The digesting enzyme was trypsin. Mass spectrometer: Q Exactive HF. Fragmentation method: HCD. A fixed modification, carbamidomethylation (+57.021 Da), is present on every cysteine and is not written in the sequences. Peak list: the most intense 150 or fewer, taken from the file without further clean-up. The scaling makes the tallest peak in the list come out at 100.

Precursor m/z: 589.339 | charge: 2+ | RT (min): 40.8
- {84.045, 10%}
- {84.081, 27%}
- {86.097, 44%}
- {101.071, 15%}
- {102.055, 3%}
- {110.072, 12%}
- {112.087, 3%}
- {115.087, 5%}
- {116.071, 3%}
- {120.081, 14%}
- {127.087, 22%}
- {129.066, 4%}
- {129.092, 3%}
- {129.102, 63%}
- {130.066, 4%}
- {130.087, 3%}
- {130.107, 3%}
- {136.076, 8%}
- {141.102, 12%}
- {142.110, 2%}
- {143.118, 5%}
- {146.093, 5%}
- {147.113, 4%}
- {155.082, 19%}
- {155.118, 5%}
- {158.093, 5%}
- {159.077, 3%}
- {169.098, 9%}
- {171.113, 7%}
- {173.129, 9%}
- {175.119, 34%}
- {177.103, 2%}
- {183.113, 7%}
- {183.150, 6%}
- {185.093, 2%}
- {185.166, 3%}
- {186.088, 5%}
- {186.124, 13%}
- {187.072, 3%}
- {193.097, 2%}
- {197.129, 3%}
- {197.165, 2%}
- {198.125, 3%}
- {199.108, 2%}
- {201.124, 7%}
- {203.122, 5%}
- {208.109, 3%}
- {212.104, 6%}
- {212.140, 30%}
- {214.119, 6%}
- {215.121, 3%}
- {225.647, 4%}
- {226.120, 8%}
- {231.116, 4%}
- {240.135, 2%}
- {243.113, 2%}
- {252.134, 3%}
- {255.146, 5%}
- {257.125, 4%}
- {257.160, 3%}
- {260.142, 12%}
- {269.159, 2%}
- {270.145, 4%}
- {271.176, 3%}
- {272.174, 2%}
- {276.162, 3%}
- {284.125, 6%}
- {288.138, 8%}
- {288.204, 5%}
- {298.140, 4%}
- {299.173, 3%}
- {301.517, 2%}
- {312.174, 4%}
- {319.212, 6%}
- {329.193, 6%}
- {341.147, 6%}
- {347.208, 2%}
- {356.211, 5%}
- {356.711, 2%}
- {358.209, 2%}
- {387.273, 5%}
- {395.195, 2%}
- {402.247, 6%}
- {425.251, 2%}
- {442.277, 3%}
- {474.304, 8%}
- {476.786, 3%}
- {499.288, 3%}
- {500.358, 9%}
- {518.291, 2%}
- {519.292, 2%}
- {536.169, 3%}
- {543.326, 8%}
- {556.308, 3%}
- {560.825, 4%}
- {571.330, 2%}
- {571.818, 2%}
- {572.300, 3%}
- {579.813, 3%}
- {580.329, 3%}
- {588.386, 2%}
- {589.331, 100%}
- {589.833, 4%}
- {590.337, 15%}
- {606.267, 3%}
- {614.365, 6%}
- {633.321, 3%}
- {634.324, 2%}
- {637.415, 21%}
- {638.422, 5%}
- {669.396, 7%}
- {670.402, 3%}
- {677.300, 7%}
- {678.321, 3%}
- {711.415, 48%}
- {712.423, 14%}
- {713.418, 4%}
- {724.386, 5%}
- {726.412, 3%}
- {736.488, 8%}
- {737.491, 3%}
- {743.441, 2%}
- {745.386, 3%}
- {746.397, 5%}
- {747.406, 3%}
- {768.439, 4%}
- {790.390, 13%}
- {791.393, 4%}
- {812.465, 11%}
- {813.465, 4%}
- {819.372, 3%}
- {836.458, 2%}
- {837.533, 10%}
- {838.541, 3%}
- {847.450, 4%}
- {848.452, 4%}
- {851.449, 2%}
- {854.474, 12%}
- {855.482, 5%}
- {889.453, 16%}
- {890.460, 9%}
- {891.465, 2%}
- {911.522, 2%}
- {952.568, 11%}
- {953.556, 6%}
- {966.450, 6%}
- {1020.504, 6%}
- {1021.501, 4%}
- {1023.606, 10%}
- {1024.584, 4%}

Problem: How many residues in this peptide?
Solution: Number of residues: 11.

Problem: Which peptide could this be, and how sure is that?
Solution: GPADTVHLVLR (99%)

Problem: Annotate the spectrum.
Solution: L/I immonium (86.097), H immonium (110.072), R-NH3 immonium (112.087), a2 (127.087), b2 (155.082), y1-NH3 (158.093), y1 (175.119), a3 (198.125), b3-H2O (208.109), b3 (226.120), y2-NH3 (271.176), int. PAD (284.125), y2 (288.204), y5^2+ (319.212), b4 (341.147), y3 (387.273), y8^2+ (476.786), y4 (500.358), y10^2+ (560.825), parent-H2O^2+ (580.329), y5 (637.415), y5 M+1 (638.422), b7 (678.321), y6 (736.488), y6 M+1 (737.491), y7 (837.533), y7 M+1 (838.541), y8 (952.568), y9 (1023.606)
Likely also present: KLGEAGLGQVTPATLGPR (3+), giving y2 (272.174), y3 (329.193), y4 (442.277), b5 (499.288), y5 (543.326), b6 (556.308), y6 (614.365), b7 (669.396), y7 (711.415), y8 (812.465), b9 (854.474)